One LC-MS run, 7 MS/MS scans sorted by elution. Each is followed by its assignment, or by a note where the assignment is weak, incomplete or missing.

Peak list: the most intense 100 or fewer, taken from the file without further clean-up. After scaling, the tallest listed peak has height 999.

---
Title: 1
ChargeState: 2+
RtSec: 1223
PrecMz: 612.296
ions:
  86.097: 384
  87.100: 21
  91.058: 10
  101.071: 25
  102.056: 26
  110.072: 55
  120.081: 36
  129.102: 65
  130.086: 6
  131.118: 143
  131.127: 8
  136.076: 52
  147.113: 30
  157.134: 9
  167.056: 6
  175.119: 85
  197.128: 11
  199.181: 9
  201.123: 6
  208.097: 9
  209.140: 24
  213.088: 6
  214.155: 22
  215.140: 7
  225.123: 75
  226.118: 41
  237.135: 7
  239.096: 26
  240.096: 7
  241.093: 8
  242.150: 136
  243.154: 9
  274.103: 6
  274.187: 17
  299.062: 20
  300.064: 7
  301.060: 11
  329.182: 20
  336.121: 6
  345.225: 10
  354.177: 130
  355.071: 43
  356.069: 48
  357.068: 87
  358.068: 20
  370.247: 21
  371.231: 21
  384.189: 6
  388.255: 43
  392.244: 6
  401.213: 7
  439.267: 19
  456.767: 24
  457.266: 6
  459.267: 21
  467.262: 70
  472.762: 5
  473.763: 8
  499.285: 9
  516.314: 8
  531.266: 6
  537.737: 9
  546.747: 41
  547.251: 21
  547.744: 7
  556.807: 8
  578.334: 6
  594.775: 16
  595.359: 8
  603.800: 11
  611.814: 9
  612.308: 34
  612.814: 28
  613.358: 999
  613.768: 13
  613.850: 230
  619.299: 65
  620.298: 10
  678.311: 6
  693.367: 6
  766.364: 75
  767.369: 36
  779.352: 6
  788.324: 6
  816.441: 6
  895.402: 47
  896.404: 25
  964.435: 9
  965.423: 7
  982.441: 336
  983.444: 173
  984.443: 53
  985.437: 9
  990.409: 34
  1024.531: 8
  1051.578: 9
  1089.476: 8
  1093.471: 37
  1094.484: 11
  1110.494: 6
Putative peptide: LQSEFC(cam)NAVR
Estimated probability: 99%
Elemental formula: C51H82N16O17S
From protein: Protein lin-7 homolog C (LIN7C, Q9NUP9)
Peaks accounted for:
y1 175.119
y2 274.187
y3 345.225
y4 459.267
y5 619.299
y6 766.364
y7 895.402
y8 982.441
y9 1110.494
b2 242.150
b3 329.182
y8-H2O 964.435
y8-NH3 965.423
y9-NH3 1093.471
y9-H2O^2 546.747
b2-NH3 225.123
a2 214.155
L/I immonium 86.097
Q immonium 101.071
E immonium 102.056
F immonium 120.081
L/I immonium 13C 87.100
b2 13C 243.154
y9-H2O^2 13C 547.251
y5 13C 620.298
y6 13C 767.369
y7 13C 896.404
y8 13C 983.444
y8 13C2 984.443
y9-NH3 13C 1094.484

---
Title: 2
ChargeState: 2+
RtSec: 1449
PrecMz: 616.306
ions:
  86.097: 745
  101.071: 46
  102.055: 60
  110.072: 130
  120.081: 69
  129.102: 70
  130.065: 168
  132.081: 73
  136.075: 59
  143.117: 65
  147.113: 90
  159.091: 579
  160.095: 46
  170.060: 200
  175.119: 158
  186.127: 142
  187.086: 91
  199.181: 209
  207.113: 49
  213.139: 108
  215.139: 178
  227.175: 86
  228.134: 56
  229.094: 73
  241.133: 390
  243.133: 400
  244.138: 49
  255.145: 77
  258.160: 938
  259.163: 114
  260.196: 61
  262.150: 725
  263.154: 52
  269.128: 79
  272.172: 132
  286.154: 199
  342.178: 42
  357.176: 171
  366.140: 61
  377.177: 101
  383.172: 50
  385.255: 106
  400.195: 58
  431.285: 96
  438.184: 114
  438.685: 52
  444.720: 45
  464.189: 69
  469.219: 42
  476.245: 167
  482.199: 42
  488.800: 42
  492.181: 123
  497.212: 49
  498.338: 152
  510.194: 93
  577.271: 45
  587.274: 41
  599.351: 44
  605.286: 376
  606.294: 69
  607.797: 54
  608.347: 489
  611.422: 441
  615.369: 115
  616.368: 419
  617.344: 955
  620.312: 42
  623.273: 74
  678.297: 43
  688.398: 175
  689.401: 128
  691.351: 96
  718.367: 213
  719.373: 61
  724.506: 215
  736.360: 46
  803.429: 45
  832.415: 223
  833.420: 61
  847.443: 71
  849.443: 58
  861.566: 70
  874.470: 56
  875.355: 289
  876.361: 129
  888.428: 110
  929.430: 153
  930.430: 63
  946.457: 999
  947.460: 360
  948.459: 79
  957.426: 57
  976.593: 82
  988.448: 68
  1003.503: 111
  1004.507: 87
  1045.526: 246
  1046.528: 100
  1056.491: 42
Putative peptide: WVNNLEVDSR
Estimated probability: 99%
Elemental formula: C53H82N16O18
From protein: UDP-glucose:glycoprotein glucosyltransferase 1 (UGGT1, Q9NYU2)
Peaks accounted for:
y1 175.119
y2 262.150
y3 377.177
y4 476.245
y5 605.286
y6 718.367
y7 832.415
y8 946.457
y9 1045.526
b2 286.154
b3 400.195
y2-H2O 244.138
y5-H2O 587.274
y8-NH3 929.430
b3-NH3 383.172
b4-NH3 497.212
a2 258.160
parent-NH3^2 607.797
internal LE-CO 215.139
internal NL 228.134
internal NN 229.094
internal LE 243.133
internal NNL 342.178
internal NLE 357.176
L/I immonium 86.097
E immonium 102.055
W immonium 159.091
W immonium 13C 160.095
a2 13C 259.163
y2 13C 263.154
y5 13C 606.294
y6 13C 719.373
y7 13C 833.420
y8-NH3 13C 930.430
y8 13C 947.460
y8 13C2 948.459
y9 13C 1046.528

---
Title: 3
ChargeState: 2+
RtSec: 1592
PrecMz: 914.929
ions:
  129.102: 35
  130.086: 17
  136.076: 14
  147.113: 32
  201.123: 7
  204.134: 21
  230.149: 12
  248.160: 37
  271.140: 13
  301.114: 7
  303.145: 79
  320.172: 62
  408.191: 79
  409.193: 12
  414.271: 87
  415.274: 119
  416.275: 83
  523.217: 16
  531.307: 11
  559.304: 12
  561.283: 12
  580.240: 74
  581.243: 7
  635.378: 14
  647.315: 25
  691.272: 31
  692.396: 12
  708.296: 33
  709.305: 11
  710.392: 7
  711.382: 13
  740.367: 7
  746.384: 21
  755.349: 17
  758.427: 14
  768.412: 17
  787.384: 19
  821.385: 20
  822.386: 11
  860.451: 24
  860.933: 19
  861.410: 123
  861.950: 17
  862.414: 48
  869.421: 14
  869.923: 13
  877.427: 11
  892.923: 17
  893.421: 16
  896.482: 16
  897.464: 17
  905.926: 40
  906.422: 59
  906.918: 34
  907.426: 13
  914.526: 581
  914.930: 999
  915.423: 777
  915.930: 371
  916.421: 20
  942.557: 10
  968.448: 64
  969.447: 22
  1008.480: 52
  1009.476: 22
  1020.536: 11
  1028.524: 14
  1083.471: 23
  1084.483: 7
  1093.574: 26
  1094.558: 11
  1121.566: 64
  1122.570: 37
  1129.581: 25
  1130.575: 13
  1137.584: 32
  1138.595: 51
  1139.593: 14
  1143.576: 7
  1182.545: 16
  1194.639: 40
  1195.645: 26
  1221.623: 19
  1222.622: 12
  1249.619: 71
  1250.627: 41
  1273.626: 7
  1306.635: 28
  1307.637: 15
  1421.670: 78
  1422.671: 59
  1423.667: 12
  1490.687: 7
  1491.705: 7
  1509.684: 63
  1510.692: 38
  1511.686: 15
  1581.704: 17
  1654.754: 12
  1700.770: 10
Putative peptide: YRPTEVDFLQGDC(cam)TK
Estimated probability: 99%
Elemental formula: C79H121N21O27S
From protein: GDP-mannose 4,6 dehydratase (GMDS, O60547)
Peaks accounted for:
y1 147.113
y2 248.160
y3 408.191
y4 523.217
y5 580.240
y6 708.296
y7 821.385
y8 968.448
y9 1083.471
y10 1182.545
y13 1509.684
y13^2 755.349
b2 320.172
b5 647.315
b6 746.384
b7 861.410
b8 1008.480
b9 1121.566
b9^2 561.283
b10 1249.619
b11 1306.635
b12 1421.670
b13 1581.704
y1-H2O 129.102
y1-NH3 130.086
y2-H2O 230.149
y6-NH3 691.272
b2-NH3 303.145
a9 1093.574
a10 1221.623
parent-H2O^2 905.926
parent-NH3^2 906.422
parent^2 914.930
internal QGD 301.114
Y immonium 136.076
y3 13C 409.193
y5 13C 581.243
y6 13C 709.305
y7 13C 822.386
b7 13C 862.414
parent-NH3^2 13C 906.918
parent-NH3^2 13C2 907.426
y8 13C 969.447
b8 13C 1009.476
y9 13C 1084.483
b9 13C 1122.570
a10 13C 1222.622
b10 13C 1250.627
b11 13C 1307.637
b12 13C 1422.671
b12 13C2 1423.667
y13 13C 1510.692
y13 13C2 1511.686

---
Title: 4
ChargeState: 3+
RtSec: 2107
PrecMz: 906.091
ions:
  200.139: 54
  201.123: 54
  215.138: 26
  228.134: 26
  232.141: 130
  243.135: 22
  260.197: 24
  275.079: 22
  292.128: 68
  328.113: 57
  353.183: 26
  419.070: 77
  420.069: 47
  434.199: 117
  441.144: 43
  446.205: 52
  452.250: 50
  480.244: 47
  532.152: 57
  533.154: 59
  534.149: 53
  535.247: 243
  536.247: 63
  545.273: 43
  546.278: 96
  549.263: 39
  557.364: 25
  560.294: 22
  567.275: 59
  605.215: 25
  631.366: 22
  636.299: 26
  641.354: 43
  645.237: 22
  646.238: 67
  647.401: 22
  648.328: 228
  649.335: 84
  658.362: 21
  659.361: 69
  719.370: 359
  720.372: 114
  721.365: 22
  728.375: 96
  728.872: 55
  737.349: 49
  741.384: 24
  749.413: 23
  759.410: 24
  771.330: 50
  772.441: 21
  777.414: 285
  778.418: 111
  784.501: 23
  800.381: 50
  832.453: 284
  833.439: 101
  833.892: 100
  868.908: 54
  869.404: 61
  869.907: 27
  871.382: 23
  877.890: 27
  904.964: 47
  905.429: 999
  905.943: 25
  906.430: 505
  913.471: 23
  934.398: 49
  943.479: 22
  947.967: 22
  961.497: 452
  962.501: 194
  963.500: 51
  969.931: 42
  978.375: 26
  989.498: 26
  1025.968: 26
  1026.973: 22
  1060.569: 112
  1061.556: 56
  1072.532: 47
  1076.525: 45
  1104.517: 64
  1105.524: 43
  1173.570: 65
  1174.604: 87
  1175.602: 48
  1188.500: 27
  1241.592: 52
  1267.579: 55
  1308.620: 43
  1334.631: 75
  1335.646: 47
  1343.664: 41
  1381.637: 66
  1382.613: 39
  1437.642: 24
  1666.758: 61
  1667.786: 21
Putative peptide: KSTYSPLPDDYNC(cam)NVELALTSDGR selected as M+1
Estimated probability: 90%
Elemental formula: C115H179N31O43S
From protein: Large ribosomal subunit protein mL42 (MRPL42, Q9Y6G3)
Peaks accounted for:
y2 232.141
y4 434.199
y5 535.247
y6 648.328
y7 719.370
y8 832.453
y9 961.497
y10 1060.569
y11 1174.604
y12 1334.631
y17^2 969.931
b4 480.244
b5 567.275
b7 777.414
b9 989.498
b10 1104.517
b11 1267.579
b12 1381.637
b13^2 771.330
b15^2 877.890
y9-H2O 943.479
b5-H2O 549.263
b7-H2O 759.410
b18-NH3^2 1025.968
a4 452.250
a10 1076.525
internal LT 215.138
internal EL 243.135
internal NC(cam) 275.079
internal PDD 328.113
y5 13C 536.247
y6 13C 649.335
y7 13C 720.372
b7 13C 778.418
y9 13C 962.501
y9 13C2 963.500
b10 13C 1105.524
y11 13C 1175.602
y12 13C 1335.646

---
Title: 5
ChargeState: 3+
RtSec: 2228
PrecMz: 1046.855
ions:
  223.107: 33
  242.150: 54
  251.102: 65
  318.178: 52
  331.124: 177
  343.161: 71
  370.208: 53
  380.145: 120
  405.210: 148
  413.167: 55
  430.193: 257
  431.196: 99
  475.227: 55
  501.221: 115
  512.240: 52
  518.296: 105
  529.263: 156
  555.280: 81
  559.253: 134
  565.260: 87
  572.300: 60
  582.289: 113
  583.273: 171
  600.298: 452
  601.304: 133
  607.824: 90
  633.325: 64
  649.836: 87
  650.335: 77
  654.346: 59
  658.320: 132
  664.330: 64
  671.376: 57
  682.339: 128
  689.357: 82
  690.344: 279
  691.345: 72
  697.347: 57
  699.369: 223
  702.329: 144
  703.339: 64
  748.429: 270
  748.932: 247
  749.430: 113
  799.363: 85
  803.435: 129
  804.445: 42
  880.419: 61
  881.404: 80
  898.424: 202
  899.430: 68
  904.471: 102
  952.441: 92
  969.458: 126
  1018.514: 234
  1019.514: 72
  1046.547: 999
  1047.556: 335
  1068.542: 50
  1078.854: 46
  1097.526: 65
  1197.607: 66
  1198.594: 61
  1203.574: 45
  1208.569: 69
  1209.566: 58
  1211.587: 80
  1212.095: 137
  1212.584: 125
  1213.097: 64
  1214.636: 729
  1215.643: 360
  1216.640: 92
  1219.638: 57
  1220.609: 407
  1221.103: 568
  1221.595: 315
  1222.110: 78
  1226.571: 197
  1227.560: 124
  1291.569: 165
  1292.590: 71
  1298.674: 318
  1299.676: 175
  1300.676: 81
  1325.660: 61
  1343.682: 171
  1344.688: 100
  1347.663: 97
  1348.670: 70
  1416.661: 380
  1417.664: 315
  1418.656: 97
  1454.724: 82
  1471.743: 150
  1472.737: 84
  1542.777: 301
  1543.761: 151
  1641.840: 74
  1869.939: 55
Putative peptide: SNEVVAVPTN(deam)GTVNNVAQEPVNTLGDISGNK
Estimated probability: 75%
Runners-up: SNEVVAVPTNGTVN(deam)NVAQEPVNTLGDISGNK (prob. 15%); SNEVVAVPTNGTVNN(deam)VAQEPVNTLGDISGNK (prob. 5%)
From protein: Protein PRRC2C (PRRC2C, Q9Y520)
Peaks accounted for under the best match:
y3 318.178
y4 405.210
y5 518.296
y6 633.325
y7 690.344
y8 803.435
y9 904.471
y10 1018.514
y12 1214.636
y12^2 607.824
y13 1343.682
y14 1471.743
y15 1542.777
y16 1641.840
y18 1869.939
y24^2 1220.609
b3 331.124
b4 430.193
b5 529.263
b6 600.298
b7 699.369
y12-NH3 1197.607
y13-H2O 1325.660
y14-NH3 1454.724
y24-H2O^2 1211.587
y24-NH3^2 1212.095
b4-NH3 413.167
b5-NH3 512.240
b6-H2O 582.289
b6-NH3 583.273
b7-NH3 682.339
a7 671.376
internal NEV 343.161
b4 13C 431.196
b6 13C 601.304
y7 13C 691.345
y8 13C 804.445
y10 13C 1019.514
y12 13C 1215.643
y12 13C2 1216.640
y24^2 13C 1221.103
y24^2 13C2 1221.595
y13 13C 1344.688
y14 13C 1472.737

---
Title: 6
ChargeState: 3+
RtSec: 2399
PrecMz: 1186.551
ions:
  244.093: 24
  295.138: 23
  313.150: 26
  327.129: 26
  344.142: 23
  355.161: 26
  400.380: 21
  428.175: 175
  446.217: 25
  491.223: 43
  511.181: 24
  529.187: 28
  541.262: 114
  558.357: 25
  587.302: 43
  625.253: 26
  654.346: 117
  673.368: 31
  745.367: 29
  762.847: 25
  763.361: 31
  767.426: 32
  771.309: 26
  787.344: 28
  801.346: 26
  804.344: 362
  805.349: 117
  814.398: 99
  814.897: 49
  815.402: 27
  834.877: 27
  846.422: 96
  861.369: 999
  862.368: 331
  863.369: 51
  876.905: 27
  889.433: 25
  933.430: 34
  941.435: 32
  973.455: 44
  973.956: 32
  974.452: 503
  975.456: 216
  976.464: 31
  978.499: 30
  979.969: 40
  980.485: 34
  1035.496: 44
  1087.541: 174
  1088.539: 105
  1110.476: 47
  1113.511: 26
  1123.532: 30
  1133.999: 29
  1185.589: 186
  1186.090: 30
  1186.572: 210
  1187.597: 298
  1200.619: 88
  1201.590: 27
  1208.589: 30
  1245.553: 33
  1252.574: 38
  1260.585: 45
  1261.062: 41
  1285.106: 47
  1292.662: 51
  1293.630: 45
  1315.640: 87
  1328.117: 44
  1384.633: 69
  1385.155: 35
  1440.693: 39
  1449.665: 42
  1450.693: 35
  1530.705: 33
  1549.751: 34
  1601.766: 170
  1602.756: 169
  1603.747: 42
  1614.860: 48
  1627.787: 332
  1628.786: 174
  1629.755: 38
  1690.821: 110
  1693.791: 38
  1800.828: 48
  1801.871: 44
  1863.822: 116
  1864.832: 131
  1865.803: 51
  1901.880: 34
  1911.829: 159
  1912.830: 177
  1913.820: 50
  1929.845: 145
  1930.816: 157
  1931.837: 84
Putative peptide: ENTDSLELSC(cam)LNHSESLPSQDLLLGPSESNDR selected as M+1
Estimated probability: 90%
Elemental formula: C145H234N42O60S
From protein: SH2B adapter protein 1 (SH2B1, Q9NRF2)
Peaks accounted for:
y4 491.223
y7 804.344
y8 861.369
y9 974.452
y10 1087.541
y11 1200.619
y12 1315.640
y15 1627.787
y15^2 814.398
y24^2 1328.117
b2 244.093
b17 1929.845
b3-H2O 327.129
b5-H2O 529.187
b7-H2O 771.309
b17-H2O 1911.829
internal PSQ-H2O 295.138
internal PSQ 313.150
internal PSQD 428.175
internal PSQDL 541.262
internal PSQDLL 654.346
y7 13C 805.349
y15^2 13C 814.897
y15^2 13C2 815.402
y8 13C 862.368
y8 13C2 863.369
y9 13C 975.456
y9 13C2 976.464
y10 13C 1088.539
y15 13C 1628.786
b17-H2O 13C 1912.830
b17-H2O 13C2 1913.820

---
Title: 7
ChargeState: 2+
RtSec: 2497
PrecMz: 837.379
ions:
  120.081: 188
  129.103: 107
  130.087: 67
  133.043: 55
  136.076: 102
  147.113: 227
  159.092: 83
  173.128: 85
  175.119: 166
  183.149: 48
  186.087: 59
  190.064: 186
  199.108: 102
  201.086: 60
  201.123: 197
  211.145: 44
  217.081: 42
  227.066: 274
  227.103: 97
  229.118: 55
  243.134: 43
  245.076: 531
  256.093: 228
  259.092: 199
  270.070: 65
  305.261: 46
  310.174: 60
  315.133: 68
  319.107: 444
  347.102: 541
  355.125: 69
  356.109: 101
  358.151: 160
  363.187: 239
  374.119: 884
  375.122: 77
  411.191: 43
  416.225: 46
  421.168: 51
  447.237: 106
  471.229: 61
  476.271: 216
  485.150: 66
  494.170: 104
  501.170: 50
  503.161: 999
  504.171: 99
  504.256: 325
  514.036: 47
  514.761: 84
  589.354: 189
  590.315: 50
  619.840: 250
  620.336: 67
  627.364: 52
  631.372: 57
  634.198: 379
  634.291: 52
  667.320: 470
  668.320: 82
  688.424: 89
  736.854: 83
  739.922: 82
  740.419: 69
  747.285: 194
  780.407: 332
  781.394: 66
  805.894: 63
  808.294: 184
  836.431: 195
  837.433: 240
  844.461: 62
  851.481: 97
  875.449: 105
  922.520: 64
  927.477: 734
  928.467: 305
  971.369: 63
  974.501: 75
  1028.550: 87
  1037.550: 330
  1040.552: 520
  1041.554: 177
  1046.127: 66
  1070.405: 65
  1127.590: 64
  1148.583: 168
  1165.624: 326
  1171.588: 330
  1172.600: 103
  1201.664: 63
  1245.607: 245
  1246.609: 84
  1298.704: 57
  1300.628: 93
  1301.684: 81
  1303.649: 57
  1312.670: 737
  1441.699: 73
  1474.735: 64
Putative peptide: (ac)-SDEEMLFIYGHYK
Estimated probability: 99%
Elemental formula: C77H108N16O24S
From protein: Acyl-CoA-binding protein (DBI, P07108)
Peaks accounted for:
y1 147.113
y2 310.174
y3 447.237
y4 504.256
y5 667.320
y6 780.407
y7 927.477
y8 1040.552
y9 1171.588
y10 1300.628
b2 245.076
b3 374.119
b4 503.161
b5 634.198
b6 747.285
y1-H2O 129.103
y1-NH3 130.087
b2-H2O 227.066
b3-H2O 356.109
b4-H2O 485.150
a2 217.081
internal EE 259.092
internal YGH 358.151
F immonium 120.081
Y immonium 136.076
b3 13C 375.122
y5 13C 668.320
y8 13C 1041.554
y9 13C 1172.600

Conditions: The sample comes from Homo sapiens. Sample conditions: run type: fraction series; strain: Hep3B; material: cells; health: hepatocellular carcinoma; method: Q Exactive, data-dependent LC-MS/MS; fraction: fraction 3. Fragmentation by HCD.